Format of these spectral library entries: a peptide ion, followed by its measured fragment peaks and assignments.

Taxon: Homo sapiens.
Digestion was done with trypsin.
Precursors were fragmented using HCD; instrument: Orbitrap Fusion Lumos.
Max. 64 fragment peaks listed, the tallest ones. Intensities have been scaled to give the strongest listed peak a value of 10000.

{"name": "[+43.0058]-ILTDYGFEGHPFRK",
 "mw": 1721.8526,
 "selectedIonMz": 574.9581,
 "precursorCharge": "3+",
 "peak_mz": [147.1127, 157.0971, 175.1188, 178.2402, 187.1075, 187.1439, 199.1803, 201.1232, 215.1024, 215.1388, 217.0817, 223.1075, 227.1752, 249.1596, 251.1024, 265.0816, 270.1810, 279.0973, 392.1814, 419.2400, 476.2247, 502.7851, 509.2664, 537.7771, 547.3346, 554.9529, 559.3268, 566.3089, 616.8399, 619.3085, 643.3405, 663.2966, 676.8218, 677.8580, 684.3939, 697.8452, 698.3718, 698.8730, 717.4485, 718.3404, 718.8422, 727.3455, 727.8468, 729.8444, 730.3457, 732.3371, 734.4007, 737.8416, 741.4139, 754.9133, 755.4147, 774.8822, 775.3834, 783.8875, 784.3890, 850.4567, 851.4587, 870.4564, 907.3564, 933.5247, 1004.5609, 1017.5234, 1036.5653, 1074.5453],
 "intensity": [964, 3816, 1091, 1958, 7114, 650, 1857, 1039, 2866, 908, 718, 834, 905, 1212, 638, 1006, 1807, 850, 1816, 737, 851, 900, 779, 1918, 5459, 754, 1228, 754, 2416, 5542, 720, 652, 3767, 1069, 773, 745, 2981, 3467, 856, 647, 708, 8833, 10000, 959, 1080, 803, 1047, 637, 2059, 2600, 2849, 1267, 2111, 5732, 7524, 1129, 2239, 1553, 746, 2274, 1918, 660, 1385, 1927],
 "assignment": ["y1", "b1", "", "", "", "", "", "", "", "", "", "", "", "", "", "", "b2", "", "", "", "", "", "y8++", "y9++", "y4", "", "", "", "", "y10++", "", "", "y11++", "", "y5", "", "", "", "", "y12-H2O++", "y12-H2O++ 13C", "y12++", "y12++ 13C", "", "", "", "", "", "y6", "", "", "y13-H2O++", "y13-H2O++ 13C", "y13++", "y13++ 13C", "", "", "y7", "", "", "", "y8", "", "y9"]}
Confidence: 85%

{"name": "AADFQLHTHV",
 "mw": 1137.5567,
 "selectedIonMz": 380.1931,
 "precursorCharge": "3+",
 "peak_mz": [110.0712, 115.0865, 120.0806, 129.1021, 130.0861, 136.0755, 141.0657, 143.0813, 147.1126, 149.1680, 149.1696, 149.1754, 149.1774, 149.1848, 149.1928, 149.2010, 149.2090, 149.2170, 149.2253, 149.2331, 149.2410, 149.2420, 149.2487, 159.1126, 165.1020, 173.1282, 175.0863, 175.1187, 178.2428, 185.1645, 187.1438, 199.1801, 201.1230, 215.1387, 235.1074, 239.1135, 251.1499, 255.1448, 263.1022, 267.1083, 272.1714, 276.1339, 314.1707, 352.1975, 356.1925, 358.6950, 359.1873, 362.1820, 391.1610, 423.7161, 441.2346, 459.2458, 475.2409, 493.2514, 498.7483, 515.3660, 545.3290, 559.3446, 588.3245, 606.3350, 646.3809, 662.4344, 717.3676, 734.3932],
 "intensity": [6641, 5518, 10000, 8125, 1835, 2908, 1100, 2369, 2788, 1074, 1120, 1409, 1321, 1727, 3032, 4758, 6460, 4465, 2705, 1749, 1255, 1239, 1119, 1000, 1065, 5518, 2063, 4722, 3660, 1345, 5151, 1426, 2009, 1606, 7866, 2084, 1853, 3738, 1516, 1102, 1235, 1271, 1232, 1074, 2866, 1144, 1237, 2275, 1183, 1078, 1749, 1036, 1233, 3667, 1447, 2866, 1848, 2998, 1031, 3228, 1090, 2181, 1700, 1537],
 "assignment": ["immonium H", "a2", "immonium F", "", "", "", "", "b2", "", "", "", "", "", "", "", "", "", "", "", "", "", "", "", "", "", "", "", "", "", "", "", "", "", "", "", "", "", "y2", "", "", "", "", "", "internal LHT", "y3", "y6-H2O++", "y6-NH3++", "", "internal DFQ", "", "y7++", "", "y4-H2O", "y4", "y8++", "", "", "", "y5-H2O", "y5", "", "", "y6-NH3", "y6"]}
Confidence: 99%

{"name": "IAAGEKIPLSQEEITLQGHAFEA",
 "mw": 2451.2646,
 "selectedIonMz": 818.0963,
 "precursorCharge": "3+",
 "peak_mz": [157.1333, 169.0968, 169.1333, 173.1282, 175.1186, 178.2382, 178.2431, 183.1489, 185.1281, 197.1280, 199.1072, 199.1801, 201.0867, 211.1438, 214.1183, 215.1386, 227.1751, 240.1337, 266.1242, 272.1712, 282.1806, 298.2121, 316.1653, 342.1291, 385.2191, 413.1661, 413.2138, 431.1769, 444.2442, 499.2863, 570.3238, 596.3864, 612.3346, 619.3420, 631.2826, 683.4074, 684.3185, 759.3414, 872.4224, 879.4058, 881.4047, 884.4241, 893.5446, 923.5169, 924.5204, 944.4535, 973.4722, 980.5757, 995.5530, 1004.5045, 1032.2072, 1086.5546, 1092.0585, 1092.5549, 1105.0458, 1113.5586, 1114.0612, 1117.5959, 1204.6910, 1205.6937, 1215.5986, 1239.5586, 1366.7189, 1769.8635],
 "intensity": [3582, 2197, 1671, 1451, 2084, 2932, 10000, 2708, 4788, 1797, 1785, 4065, 3682, 1956, 4805, 1782, 2507, 2086, 2007, 4114, 1788, 1715, 1990, 5229, 1647, 3894, 1602, 1653, 1469, 1600, 2214, 2556, 2947, 1576, 1787, 6035, 1881, 1445, 2300, 2937, 3503, 1509, 2312, 4038, 6138, 1617, 5645, 1855, 1909, 2070, 2297, 2203, 1814, 2698, 2074, 1443, 2339, 1440, 3110, 7095, 1588, 1797, 1787, 1495],
 "assignment": ["a2", "", "", "", "", "", "", "", "b2", "", "", "", "y2-H2O", "", "", "", "", "", "internal GHA", "", "", "", "", "", "", "", "", "", "", "", "b6", "", "", "b12++", "y6", "b7", "internal PLSQEE", "y7", "y8", "", "", "", "b9", "", "", "", "y9", "b10", "", "", "", "y10", "", "", "", "", "", "b21++", "", "", "y11", "", "b13", "y16"]}
Confidence: 99%

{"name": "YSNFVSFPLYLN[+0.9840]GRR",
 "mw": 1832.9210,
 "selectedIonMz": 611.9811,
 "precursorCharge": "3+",
 "peak_mz": [147.1127, 173.1283, 175.1188, 178.0860, 178.2424, 183.1489, 185.1646, 199.1803, 201.1231, 202.0821, 207.1126, 211.1439, 221.0841, 223.1075, 233.1646, 234.1234, 239.0947, 251.1023, 261.1595, 262.1184, 281.0508, 283.1439, 299.0615, 301.0585, 311.1385, 347.1349, 349.1504, 355.0698, 357.0670, 361.1868, 365.1454, 388.2414, 403.1972, 417.0340, 484.2185, 484.8055, 486.7664, 495.2797, 512.2131, 566.2609, 568.8141, 602.3184, 627.8375, 661.8640, 713.3280, 735.3980, 735.8994, 740.3900, 783.9074, 784.4076, 792.4194, 792.9209, 818.4167, 826.9299, 827.4276, 835.9354, 836.4370, 841.4235, 938.4401, 954.4329, 971.5410, 972.5286, 989.5521, 1205.6404],
 "intensity": [763, 944, 2102, 1121, 3272, 953, 548, 650, 474, 955, 968, 598, 1089, 3899, 978, 1886, 1056, 1612, 720, 1113, 609, 771, 1004, 785, 503, 911, 930, 5514, 6792, 650, 1482, 2400, 582, 875, 794, 512, 722, 3305, 531, 606, 2095, 713, 622, 10000, 753, 5484, 6084, 792, 1282, 1774, 7262, 8601, 759, 1052, 2443, 6150, 8800, 1702, 529, 486, 1141, 1395, 613, 576],
 "assignment": ["", "", "y1", "", "", "internal PL-CO", "", "", "", "internal SN", "", "internal PL", "", "a2", "", "internal NF-CO", "", "b2", "", "internal NF", "", "", "", "", "", "b3-H2O", "internal SNF", "", "", "internal NFV", "b3", "y3", "", "", "a4", "", "y8-NH3++", "y8++", "b4", "", "y9++", "internal PLYLN[+0.9840]", "", "y11++", "", "y12++", "y12++ 13C", "", "y13-NH3++", "y13-NH3++ 13C", "y13++", "y13++ 13C", "", "y14-H2O++", "y14-NH3++", "y14++", "y14++ 13C", "", "", "", "", "y8-NH3", "y8", "y10-H2O"]}
Confidence: 95%